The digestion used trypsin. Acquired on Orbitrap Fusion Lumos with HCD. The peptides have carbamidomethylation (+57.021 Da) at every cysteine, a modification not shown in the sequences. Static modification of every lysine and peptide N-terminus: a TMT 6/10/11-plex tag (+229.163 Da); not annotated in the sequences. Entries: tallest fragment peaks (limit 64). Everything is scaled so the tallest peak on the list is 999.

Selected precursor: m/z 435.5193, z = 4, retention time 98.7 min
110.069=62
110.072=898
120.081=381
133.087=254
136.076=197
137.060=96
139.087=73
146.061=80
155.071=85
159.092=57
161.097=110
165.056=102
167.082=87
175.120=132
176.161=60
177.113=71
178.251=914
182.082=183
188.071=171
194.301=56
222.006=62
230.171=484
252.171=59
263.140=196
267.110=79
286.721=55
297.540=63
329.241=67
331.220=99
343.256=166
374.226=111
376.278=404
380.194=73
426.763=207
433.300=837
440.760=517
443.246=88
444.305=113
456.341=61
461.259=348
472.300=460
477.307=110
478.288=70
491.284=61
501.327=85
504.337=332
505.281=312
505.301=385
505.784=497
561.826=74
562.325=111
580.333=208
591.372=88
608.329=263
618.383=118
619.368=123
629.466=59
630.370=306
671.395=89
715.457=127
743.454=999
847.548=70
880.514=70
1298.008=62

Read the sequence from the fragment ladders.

The precursor m/z of 435.5193 at charge 4+ translates to a neutral mass of 1738.048 Da.

y ladder as read from the C-terminus, with water plus a proton (19.018) as the base:
y1 376.278: +357.260 = K(+229.16)
y2 433.300: +57.022 = G
y3 504.337: +71.037 = A
Remainder from the last y ion to MH+: 1234.72 = a gap (residues unknown)

b ladder (N-terminus first), start = proton (1.007):
b1 331.220: +330.213 = T with the terminal +229.16
b2 444.305: +113.085 = L/I
b3 501.327: +57.022 = G
b4 630.370: +129.043 = E
b5 743.454: +113.084 = L/I
b6 880.514: +137.060 = H

The complement of y 504.337 lies 355.21 from b 880.514: a gap (residues unknown)

Partial sequence: TLGELH[355.21]AGK. L stands for leucine or isoleucine, which have the same mass.

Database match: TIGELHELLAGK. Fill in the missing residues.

The gap of 355.21 is ELL, calculated 355.211.
Its calculated mass is 1738.039 Da, and the precursor gives 1738.048.

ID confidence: 99%
Fragment assignments:
y_1 +K: 376.278
y_2 +G: 433.300
y_3 +A: 504.337
b_1 +T: 331.220
b_2 +I: 444.305
b_3 +G: 501.327
b_4 +E: 630.370
b_5 +L: 743.454
b_6 +H: 880.514
b_6^2+: 440.760
b_7^2+ +E: 505.281
b_8^2+ +L: 561.826
a_5: 715.457
int. ELH: 380.194
imm H: 110.072
cleaved tag: 230.171